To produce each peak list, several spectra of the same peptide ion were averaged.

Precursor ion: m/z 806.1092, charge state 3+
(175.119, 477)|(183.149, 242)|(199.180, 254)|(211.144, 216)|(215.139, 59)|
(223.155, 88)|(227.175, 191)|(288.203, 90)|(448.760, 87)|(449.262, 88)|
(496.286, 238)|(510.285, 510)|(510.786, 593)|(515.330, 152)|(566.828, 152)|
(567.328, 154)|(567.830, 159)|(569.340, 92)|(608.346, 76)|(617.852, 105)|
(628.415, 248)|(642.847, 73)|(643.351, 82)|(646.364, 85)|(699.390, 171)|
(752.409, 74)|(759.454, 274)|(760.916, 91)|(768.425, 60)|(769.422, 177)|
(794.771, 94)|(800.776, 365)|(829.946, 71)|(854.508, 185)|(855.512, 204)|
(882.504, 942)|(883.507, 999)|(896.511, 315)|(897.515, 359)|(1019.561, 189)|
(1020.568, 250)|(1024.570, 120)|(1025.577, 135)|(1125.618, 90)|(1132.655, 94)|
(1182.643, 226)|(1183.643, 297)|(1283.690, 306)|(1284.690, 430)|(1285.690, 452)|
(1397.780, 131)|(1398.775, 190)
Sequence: LIARDEALHLTGTQ(deam)HMLNLLR
How sure: high
Next best: nothing close
PTMs: deamidation on Q14
Backbone bonds with an ion: 13 of 20
Protein: Ribonucleoside-diphosphate reductase 1 subunit beta (nrdB, P69924)
Residues: 234-254
Species: Escherichia coli
Residues the ladder does not order: A3-D5, E6-A7, T11-Q14, N18-L19
Peak assignments: 175.12 = y(1); 199.18 = a(2); 215.14 = internal LT; 227.18 = b(2); 288.20 = y(2); 448.76 = y(7)^2; 449.26 = y(7)^2 iso1; 510.29 = b(9)^2; 510.79 = b(9)^2 iso1; 515.33 = y(4); 566.83 = b(10)^2; 567.33 = b(10)^2 iso1; 567.83 = b(10)^2 iso2; 569.34 = b(5); 608.35 = b(11)-H2O^2; 628.42 = y(5); 642.85 = y(11)^2; 643.35 = y(11)^2 iso1; 699.39 = y(12)^2; 759.45 = y(6); 760.92 = b(14)^2; 768.43 = y(20)^3; 769.42 = b(7); 854.51 = a(8); 882.50 = b(8); 883.51 = b(8) iso1; 896.51 = y(7); 897.52 = y(7) iso1; 1019.56 = b(9); 1132.66 = b(10)

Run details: Taxonomy: Escherichia coli. Fragmentation technique: HCD.